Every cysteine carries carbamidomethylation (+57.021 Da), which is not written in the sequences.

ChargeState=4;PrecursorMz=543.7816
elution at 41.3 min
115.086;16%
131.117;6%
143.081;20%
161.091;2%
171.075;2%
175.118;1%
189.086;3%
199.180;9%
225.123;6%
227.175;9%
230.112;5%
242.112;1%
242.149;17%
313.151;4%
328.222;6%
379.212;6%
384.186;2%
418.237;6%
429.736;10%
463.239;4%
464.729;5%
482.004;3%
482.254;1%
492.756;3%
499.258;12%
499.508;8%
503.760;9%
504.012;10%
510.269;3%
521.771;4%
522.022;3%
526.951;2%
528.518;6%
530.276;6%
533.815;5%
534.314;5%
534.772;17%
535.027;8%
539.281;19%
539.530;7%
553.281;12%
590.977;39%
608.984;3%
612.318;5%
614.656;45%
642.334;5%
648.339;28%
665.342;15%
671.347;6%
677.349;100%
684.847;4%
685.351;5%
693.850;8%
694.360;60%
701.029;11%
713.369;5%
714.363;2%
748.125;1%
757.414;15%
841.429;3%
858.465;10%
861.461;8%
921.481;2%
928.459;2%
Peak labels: y1 +R = 175.118, y4 +GVS = 418.237, y6 +GH = 612.318, y7 +T = 713.369, y8 +Q = 841.429, y9 +S = 928.459, y9^2 = 464.729, y14^3 = 510.269, y15^3 +E = 553.281, y16^3 +L = 590.977, y17^2 +A = 921.481, y17^3 = 614.656, y18^3 +T = 648.339, y19^3 +S = 677.349, y20^3 +A = 701.029, b2 +AA = 143.081, b3 +S = 230.112, b10^2 = 492.756, b4-H2O = 313.151, b5-H2O = 384.186, a2 = 115.086, precursor-H2O^4 = 539.281, precursor-NH3^4 = 539.530, int ST-CO = 161.091, int ST-H2O = 171.075, int ST = 189.086
Likeliest peptide: AASTALERPSFLSQTGHGVSR (confidence 99%)
PTMs: none; Elemental formula: C92H150N30O31; Calculated mass: 2171.1083 Da; Matched intensity: 53%; Protein's organism: Homo sapiens; Order not fixed by the main ion series: R8-S10, F11-L12, G16-H17, G18-S20

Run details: Sample species: Homo sapiens. Peptide fragmentation: HCD.